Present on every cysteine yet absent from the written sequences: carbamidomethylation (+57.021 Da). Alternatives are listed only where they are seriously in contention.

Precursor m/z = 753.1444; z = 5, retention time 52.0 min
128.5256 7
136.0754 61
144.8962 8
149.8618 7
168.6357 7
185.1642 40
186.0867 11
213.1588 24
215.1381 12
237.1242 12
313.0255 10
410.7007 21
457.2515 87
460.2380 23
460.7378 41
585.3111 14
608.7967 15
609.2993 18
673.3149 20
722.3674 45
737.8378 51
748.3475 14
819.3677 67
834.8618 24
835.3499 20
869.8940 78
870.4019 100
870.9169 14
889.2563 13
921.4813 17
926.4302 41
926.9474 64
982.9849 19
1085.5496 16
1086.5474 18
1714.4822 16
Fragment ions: y14^2 isotope 870.40, y4 457.25, y14^2 869.89, y13^2 819.37, imm Y 136.08, y12^2 737.84, y6 722.37, y15^2 926.43, a2 185.16, b2 213.16, b14^2 834.86, y11^2 673.31, y16^2 982.98, y9 isotope 1086.55, y10^2 isotope 609.30, y9 1085.55, y10^2 608.80, y5 585.31, internal LT 215.14, internal NA 186.09
Best candidate: VLYNANKNDDYDNEEILTYEEMSLYHQPANR (0.90)
Elemental formula: C163H241N43O58S | Calculated mass: 3760.6951 Da | Precursor error: -2.5 ppm | Explained intensity: 72% | Bond coverage: 13 of 30 | Source protein: Protein PALS1 (PALS1, Q8N3R9) | Protein positions: 448-478 | Organism: Homo sapiens | Measured neutral mass: 3760.686 Da

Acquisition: The sample originates from Homo sapiens. The sample was digested using trypsin. Peptides were fragmented with HCD.